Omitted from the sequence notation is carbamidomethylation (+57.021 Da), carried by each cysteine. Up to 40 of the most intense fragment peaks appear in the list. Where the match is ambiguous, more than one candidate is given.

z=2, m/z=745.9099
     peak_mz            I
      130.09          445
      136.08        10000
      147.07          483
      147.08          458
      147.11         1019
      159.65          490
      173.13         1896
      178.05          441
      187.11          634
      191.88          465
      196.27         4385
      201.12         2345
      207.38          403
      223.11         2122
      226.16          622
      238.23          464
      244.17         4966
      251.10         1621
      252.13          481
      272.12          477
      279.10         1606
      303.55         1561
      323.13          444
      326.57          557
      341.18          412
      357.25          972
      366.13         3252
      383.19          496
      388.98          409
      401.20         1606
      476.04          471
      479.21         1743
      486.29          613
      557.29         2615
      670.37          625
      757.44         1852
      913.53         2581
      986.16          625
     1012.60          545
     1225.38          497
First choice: LSYDVGVSALEIPK
How sure: firm, 99%
Mods: none
Bonds covered: 8 of 13
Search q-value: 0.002
Cleavage: one end was not made by the enzyme
Order taken from the database: L1-S2, Y3-D4, G6-V7, S8-L10
Ions assigned: y1-NH3 130.09; imm. Y 136.08; y1 147.11; a2 173.13; internal VS 187.11; b2 201.12; internal SY-CO 223.11; y2-H2O 226.16; y2 244.17; internal SY 251.10; internal DVG 272.12; internal YD 279.10; y3 357.25; internal SYD 366.13; internal SALE 401.20; b4 479.21; y4 486.29; y7 757.44; y9 913.53; y10 1012.60

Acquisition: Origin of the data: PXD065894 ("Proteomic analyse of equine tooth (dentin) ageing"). Taxonomy: Equus caballus. Sample conditions: material: dentin. Digested with trypsin. Instrument used: Q Exactive HF.